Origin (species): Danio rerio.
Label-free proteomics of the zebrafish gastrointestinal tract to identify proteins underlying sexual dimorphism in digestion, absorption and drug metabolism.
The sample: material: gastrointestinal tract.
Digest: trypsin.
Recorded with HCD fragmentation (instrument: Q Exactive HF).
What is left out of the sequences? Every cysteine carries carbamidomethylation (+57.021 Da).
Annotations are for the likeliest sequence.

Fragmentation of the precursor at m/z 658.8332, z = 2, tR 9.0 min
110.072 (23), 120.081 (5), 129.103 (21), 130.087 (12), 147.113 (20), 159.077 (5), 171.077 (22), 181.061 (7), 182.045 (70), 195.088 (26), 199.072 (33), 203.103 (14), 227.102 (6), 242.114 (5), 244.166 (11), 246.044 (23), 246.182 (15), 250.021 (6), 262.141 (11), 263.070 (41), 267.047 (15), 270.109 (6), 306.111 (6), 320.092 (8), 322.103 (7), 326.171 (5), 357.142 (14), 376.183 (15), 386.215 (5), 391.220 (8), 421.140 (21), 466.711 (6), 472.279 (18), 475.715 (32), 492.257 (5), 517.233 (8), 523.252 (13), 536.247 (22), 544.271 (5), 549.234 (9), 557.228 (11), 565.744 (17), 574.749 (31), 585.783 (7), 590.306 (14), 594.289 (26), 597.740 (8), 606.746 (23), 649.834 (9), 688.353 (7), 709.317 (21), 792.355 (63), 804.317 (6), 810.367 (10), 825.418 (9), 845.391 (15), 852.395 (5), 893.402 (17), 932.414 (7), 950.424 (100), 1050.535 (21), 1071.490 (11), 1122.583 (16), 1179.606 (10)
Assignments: 147.113 = y1; 246.182 = y2; 472.279 = y4; 688.353 = y6; 825.418 = y7; 1122.583 = y10; 1179.606 = y11; 590.306 = y11++; 195.088 = b2; 492.257 = b5; 845.391 = b8; 1071.490 = b10; 536.247 = b10++; 585.783 = b11++; 129.103 = y1-H2O; 130.087 = y1-NH3; 649.834 = parent-H2O++; 242.114 = internal GPS; 326.171 = internal PEV; 110.072 = immonium H
Sequence: HGPSIHSEPEVK (prob. 0.99)
Modifications: none
Formula: C57H89N17O19
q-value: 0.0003
From protein: Carboxypeptidase A1 (cpa1, Q4VBJ2)
Species: Danio rerio
Precursor neutral mass: 1315.652 Da
Specificity: one end was not made by the enzyme